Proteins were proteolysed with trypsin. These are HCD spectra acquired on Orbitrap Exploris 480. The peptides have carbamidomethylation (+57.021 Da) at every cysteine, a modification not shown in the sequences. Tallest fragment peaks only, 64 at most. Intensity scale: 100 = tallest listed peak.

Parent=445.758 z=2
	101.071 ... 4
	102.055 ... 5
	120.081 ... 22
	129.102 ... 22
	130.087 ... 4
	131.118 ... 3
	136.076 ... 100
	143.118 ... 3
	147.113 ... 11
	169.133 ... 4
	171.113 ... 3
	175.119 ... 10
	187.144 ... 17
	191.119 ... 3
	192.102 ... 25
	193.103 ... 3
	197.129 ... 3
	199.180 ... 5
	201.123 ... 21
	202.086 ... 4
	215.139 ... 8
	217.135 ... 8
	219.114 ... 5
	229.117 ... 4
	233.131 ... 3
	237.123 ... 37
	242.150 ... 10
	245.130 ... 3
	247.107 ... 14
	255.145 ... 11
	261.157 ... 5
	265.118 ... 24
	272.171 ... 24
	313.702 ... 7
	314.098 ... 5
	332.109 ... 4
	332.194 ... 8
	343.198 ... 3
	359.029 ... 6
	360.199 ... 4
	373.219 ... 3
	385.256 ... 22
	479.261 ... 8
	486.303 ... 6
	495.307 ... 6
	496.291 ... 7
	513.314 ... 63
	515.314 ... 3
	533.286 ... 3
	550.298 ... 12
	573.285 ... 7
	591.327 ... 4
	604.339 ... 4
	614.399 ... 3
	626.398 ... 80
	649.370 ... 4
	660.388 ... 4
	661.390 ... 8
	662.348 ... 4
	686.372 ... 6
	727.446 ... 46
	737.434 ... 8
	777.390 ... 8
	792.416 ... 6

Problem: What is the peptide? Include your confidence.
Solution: YTIQIPR, probability 99%

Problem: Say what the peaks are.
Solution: 101.071 is imm(Q), 136.076 is imm(Y), 175.119 is y1, 187.144 is internal-TI-CO, 197.129 is internal-TI-H2O, 215.139 is internal-TI, 237.123 is a2, 242.150 is internal-IQ, 247.107 is b2-H2O, 255.145 is y2-NH3, 265.118 is b2, 272.171 is y2, 313.702 is y5++, 343.198 is internal-TIQ, 385.256 is y3, 495.307 is y4-H2O, 496.291 is y4-NH3, 513.314 is y4, 626.398 is y5, 727.446 is y6

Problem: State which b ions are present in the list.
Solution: b2.

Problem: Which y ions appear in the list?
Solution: y1, y2, y3, y4, y5 and y6.

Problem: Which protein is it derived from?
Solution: SusD family protein (BILFYP9_00768, A0A6N2RSD7, Bacteroides intestinalis), residues 425 to 431; the same sequence is also encoded elsewhere (other genes: 4).

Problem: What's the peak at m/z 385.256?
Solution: m/z: 385.256 | Ion: y3 | Description: the last 3 residues (IPR), charge 1+